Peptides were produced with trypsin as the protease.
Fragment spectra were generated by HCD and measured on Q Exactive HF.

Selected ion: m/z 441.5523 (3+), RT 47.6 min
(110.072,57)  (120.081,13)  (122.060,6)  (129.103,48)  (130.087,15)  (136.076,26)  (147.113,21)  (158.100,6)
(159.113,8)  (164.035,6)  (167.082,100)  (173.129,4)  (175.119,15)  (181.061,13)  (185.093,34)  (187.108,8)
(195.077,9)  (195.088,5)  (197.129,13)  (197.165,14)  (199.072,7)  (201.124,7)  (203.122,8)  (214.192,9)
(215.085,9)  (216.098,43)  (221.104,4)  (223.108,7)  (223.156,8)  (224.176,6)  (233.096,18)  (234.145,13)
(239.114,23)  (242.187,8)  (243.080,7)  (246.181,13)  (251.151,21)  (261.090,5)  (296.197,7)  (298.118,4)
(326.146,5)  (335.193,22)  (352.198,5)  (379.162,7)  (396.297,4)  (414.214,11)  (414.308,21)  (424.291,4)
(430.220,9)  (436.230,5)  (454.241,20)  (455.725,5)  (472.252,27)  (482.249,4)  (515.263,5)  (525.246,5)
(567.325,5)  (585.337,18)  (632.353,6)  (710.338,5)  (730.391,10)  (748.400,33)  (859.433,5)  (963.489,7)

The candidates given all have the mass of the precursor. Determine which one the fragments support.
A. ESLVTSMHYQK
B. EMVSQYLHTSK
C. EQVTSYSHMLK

EMVSQYLHTSK, choice B. b and y ions matched in the spectrum: 1 for A, 9 for B and 1 for C.

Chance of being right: 99%
Ions assigned: 147.113 [y1] | 234.145 [y2] | 335.193 [y3] | 472.252 [y4] | 585.337 [y5] | 748.400 [y6] | 963.489 [y8] | 482.249 [y8(2+)] | 261.090 [b2] | 129.103 [y1-18] | 130.087 [y1-17] | 454.241 [y4-18] | 567.325 [y5-18] | 730.391 [y6-18] | 859.433 [y7-17] | 430.220 [y7-17(2+)] | 243.080 [b2-18] | 233.096 [a2] | 326.146 [internal HTS] | 352.198 [internal LHT] | 379.162 [internal SQY] | 414.214 [internal YLH] | 515.263 [internal YLHT] | 110.072 [imm(H)] | 136.076 [imm(Y)]